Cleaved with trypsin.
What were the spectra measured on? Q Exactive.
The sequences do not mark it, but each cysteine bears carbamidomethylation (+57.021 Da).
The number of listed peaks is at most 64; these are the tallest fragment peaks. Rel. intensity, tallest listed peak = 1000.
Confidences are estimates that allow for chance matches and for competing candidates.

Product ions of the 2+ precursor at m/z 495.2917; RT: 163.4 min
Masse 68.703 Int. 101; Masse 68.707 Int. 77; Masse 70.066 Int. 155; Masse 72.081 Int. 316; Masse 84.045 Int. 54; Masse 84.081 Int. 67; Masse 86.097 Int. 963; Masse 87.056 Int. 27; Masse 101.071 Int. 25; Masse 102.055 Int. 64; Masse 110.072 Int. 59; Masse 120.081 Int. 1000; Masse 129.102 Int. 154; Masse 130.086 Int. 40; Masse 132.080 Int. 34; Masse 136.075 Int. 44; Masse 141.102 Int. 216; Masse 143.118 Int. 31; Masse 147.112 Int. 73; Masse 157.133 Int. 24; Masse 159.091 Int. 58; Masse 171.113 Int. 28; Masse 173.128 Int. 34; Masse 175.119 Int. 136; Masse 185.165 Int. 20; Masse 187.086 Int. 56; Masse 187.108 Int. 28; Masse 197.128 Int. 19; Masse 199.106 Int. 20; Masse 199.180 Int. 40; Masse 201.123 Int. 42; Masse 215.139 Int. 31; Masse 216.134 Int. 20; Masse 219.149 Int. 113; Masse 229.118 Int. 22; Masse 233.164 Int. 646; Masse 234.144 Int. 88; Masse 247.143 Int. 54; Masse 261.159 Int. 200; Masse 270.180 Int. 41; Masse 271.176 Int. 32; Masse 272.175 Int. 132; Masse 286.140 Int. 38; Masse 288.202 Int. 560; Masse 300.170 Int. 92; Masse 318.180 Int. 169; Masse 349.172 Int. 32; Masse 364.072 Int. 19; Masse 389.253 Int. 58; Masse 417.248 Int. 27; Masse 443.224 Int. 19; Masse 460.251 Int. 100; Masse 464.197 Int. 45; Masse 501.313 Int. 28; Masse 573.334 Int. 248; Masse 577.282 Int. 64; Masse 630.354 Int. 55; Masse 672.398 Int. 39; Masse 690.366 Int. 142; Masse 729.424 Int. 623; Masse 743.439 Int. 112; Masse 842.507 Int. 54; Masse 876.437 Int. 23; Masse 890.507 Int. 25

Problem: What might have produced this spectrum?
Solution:
1) FLGVIGDLR, near certain

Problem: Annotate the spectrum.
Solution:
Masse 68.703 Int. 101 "?"; Masse 68.707 Int. 77 "?"; Masse 70.066 Int. 155 "?"; Masse 72.081 Int. 316 "immonium V"; Masse 84.045 Int. 54 "?"; Masse 84.081 Int. 67 "?"; Masse 86.097 Int. 963 "immonium L/I"; Masse 87.056 Int. 27 "?"; Masse 101.071 Int. 25 "?"; Masse 102.055 Int. 64 "?"; Masse 110.072 Int. 59 "?"; Masse 120.081 Int. 1000 "immonium F"; Masse 129.102 Int. 154 "?"; Masse 130.086 Int. 40 "?"; Masse 132.080 Int. 34 "?"; Masse 136.075 Int. 44 "?"; Masse 141.102 Int. 216 "?"; Masse 143.118 Int. 31 "LG-CO internal"; Masse 147.112 Int. 73 "?"; Masse 157.133 Int. 24 "?"; Masse 159.091 Int. 58 "?"; Masse 171.113 Int. 28 "LG internal"; Masse 173.128 Int. 34 "?"; Masse 175.119 Int. 136 "y(1)"; Masse 185.165 Int. 20 "?"; Masse 187.086 Int. 56 "?"; Masse 187.108 Int. 28 "?"; Masse 197.128 Int. 19 "?"; Masse 199.106 Int. 20 "?"; Masse 199.180 Int. 40 "?"; Masse 201.123 Int. 42 "DL-CO internal"; Masse 215.139 Int. 31 "?"; Masse 216.134 Int. 20 "?"; Masse 219.149 Int. 113 "?"; Masse 229.118 Int. 22 "DL internal"; Masse 233.164 Int. 646 "a(2)"; Masse 234.144 Int. 88 "?"; Masse 247.143 Int. 54 "?"; Masse 261.159 Int. 200 "b(2)"; Masse 270.180 Int. 41 "LGV internal"; Masse 271.176 Int. 32 "y(2)-NH3"; Masse 272.175 Int. 132 "?"; Masse 286.140 Int. 38 "IGD internal"; Masse 288.202 Int. 560 "y(2)"; Masse 300.170 Int. 92 "b(3)-H2O"; Masse 318.180 Int. 169 "b(3)"; Masse 349.172 Int. 32 "?"; Masse 364.072 Int. 19 "?"; Masse 389.253 Int. 58 "a(4)"; Masse 417.248 Int. 27 "b(4)"; Masse 443.224 Int. 19 "y(4)-NH3"; Masse 460.251 Int. 100 "y(4)"; Masse 464.197 Int. 45 "?"; Masse 501.313 Int. 28 "?"; Masse 573.334 Int. 248 "y(5)"; Masse 577.282 Int. 64 "?"; Masse 630.354 Int. 55 "?"; Masse 672.398 Int. 39 "y(6)"; Masse 690.366 Int. 142 "?"; Masse 729.424 Int. 623 "y(7)"; Masse 743.439 Int. 112 "?"; Masse 842.507 Int. 54 "y(8)"; Masse 876.437 Int. 23 "?"; Masse 890.507 Int. 25 "?"

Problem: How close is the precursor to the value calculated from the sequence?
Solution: The calculated value is m/z 495.2926, and the resulting error is -1.7 ppm.